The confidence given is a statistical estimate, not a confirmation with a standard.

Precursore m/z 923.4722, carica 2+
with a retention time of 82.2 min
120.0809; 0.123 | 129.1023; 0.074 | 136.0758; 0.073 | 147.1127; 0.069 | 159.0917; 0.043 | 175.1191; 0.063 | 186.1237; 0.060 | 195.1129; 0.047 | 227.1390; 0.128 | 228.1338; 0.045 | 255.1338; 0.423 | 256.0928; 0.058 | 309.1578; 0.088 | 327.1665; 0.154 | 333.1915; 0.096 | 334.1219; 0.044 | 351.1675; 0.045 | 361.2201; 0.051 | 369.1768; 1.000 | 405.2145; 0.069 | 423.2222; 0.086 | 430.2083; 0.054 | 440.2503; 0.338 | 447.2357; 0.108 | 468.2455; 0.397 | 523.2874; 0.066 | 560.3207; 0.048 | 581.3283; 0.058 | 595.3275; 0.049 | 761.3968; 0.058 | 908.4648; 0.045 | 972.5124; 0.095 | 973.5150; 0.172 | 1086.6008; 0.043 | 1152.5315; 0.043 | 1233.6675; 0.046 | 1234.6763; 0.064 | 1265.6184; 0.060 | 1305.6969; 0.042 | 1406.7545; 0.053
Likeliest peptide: [+26.0157]-LDNVIIEDFSNLNWK
Probability correct: 90%
Lower-ranked matches: -
Calculated mass: 1844.9309 Da | Matched intensity: 70% | Bonds covered: 11 of 14 | Species: Treponema denticola | Measured neutral mass: 1844.930 Da | Order not shown by the fragments: L1-D2, E7-D8, S10-N11
Interpreted peaks: [(369.1768, "b3"), (255.1338, "b2"), (468.2455, "b4"), (440.2503, "a4"), (227.1390, "a2"), (120.0809, "immonium F"), (447.2357, "y3"), (333.1915, "y2"), (129.1023, "y1-H2O"), (147.1127, "y1"), (1265.6184, "y10"), (761.3968, "y6"), (581.3283, "b5"), (430.2083, "y3-NH3"), (560.3207, "y4"), (908.4648, "y7"), (351.1675, "b3-H2O"), (228.1338, "internal NL"), (1152.5315, "y9"), (159.0917, "immonium W")]

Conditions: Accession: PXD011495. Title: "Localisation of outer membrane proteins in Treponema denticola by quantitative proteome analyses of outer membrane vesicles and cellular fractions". Derived from Treponema denticola ATCC 35405. The peptides come from proteins digested with trypsin. Instrument: Q Exactive.